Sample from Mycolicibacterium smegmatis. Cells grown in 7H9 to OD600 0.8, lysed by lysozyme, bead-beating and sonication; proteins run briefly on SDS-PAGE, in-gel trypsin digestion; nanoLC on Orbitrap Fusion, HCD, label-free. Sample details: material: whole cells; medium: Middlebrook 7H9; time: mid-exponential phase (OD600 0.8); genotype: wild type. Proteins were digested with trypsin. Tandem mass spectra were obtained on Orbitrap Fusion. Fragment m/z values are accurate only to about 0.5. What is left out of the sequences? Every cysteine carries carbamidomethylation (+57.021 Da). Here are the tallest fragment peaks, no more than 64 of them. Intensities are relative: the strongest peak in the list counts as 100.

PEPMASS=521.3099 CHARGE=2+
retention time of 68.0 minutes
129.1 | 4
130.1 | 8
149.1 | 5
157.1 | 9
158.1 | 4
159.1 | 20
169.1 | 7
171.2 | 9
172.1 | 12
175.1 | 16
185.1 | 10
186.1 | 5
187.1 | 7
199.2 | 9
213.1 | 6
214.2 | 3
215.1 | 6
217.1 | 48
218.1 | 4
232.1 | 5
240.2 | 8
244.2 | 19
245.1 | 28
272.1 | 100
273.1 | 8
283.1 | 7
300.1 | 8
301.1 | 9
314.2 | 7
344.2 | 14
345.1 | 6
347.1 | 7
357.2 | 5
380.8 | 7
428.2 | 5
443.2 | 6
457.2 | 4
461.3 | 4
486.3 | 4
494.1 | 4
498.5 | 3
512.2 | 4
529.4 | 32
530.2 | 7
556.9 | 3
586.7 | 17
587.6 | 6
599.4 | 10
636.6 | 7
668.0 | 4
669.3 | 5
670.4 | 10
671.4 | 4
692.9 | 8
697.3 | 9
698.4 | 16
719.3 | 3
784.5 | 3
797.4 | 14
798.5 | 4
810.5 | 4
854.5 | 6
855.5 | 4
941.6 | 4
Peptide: MIVVLVDPR (confidence 0.99)
Modifications: none
Elemental formula: C47H84N12O12S
Precursor error: +0.0 ppm
Intensity explained: 42%
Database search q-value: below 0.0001
Source protein: Nucleoside triphosphate pyrophosphohydrolase (mazG, A0R3C4)
Measured neutral mass: 1040.605 Da
Order not shown by the fragments: M1-I2, V6-D7
Annotation:
157.1	y1-H2O
175.1	y1
217.1	a2
245.1	b2
272.1	y2
344.2	b3
443.2	b4
486.3	y4
599.4	y5
698.4	y6
797.4	y7
798.5	y7 M+1